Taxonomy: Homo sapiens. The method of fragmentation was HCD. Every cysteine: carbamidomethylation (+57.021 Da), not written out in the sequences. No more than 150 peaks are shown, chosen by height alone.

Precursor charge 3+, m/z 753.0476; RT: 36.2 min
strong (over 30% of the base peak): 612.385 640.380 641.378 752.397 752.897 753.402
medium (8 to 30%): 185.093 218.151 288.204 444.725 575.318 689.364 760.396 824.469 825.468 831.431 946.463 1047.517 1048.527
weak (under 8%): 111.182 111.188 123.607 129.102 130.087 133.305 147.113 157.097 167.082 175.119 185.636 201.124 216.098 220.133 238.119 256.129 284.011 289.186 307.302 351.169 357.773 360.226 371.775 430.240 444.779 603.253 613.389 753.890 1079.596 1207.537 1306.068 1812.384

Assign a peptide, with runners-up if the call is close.
RVSSPLPSPSAMTDAANSQAAAK - 0.99

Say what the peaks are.
129.102 y1-H2O+; 130.087 y1-NH3+; 147.113 y1+; 157.097 int SP-CO; 167.082 int SP-H2O; 185.093 int SP; 201.124 y2-NH3+; 216.098 int SQ; 218.151 y2+; 238.119 int PSA-H2O; 256.129 int PSA; 289.186 y3+; 360.226 y4+; 430.240 b4+; 575.318 y6+; 612.385 a6+; 613.389 a6+ 13C; 640.380 b6+; 641.378 b6+ 13C; 689.364 y7+; 760.396 y8+; 824.469 b8+; 825.468 b8+ 13C; 831.431 y9+; 946.463 y10+; 1047.517 y11+; 1048.527 y11+ 13C; 1079.596 b11+